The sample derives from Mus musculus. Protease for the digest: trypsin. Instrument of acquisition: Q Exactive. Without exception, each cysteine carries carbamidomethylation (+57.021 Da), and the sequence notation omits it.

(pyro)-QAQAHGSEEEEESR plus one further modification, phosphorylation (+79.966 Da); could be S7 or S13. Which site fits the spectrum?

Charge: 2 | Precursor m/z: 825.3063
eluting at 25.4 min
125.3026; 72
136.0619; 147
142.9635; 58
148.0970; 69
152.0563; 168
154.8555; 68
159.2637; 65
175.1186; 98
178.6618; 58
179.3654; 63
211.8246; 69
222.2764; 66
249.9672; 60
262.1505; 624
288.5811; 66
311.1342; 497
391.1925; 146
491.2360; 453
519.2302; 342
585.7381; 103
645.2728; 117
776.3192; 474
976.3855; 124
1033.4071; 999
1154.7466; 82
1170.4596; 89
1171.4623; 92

The modification lies on S7, hence (pyro)-QAQAHGS(ph)EEEEESR. The ions y2 at 262.1505 and y3 at 391.1925 fit S7 and not S13.

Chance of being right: 99%
Peaks accounted for:
175.1186: y1
262.1505: y2
311.1342: b3
391.1925: y3
491.2360: a5
519.2302: b5
585.7381: y10-H3PO4++
645.2728: b7-H3PO4
776.3192: precursor-H3PO4++
976.3855: y8-H3PO4
1033.4071: y9-H3PO4
1170.4596: y10-H3PO4
1171.4623: y10-H3PO4 isotope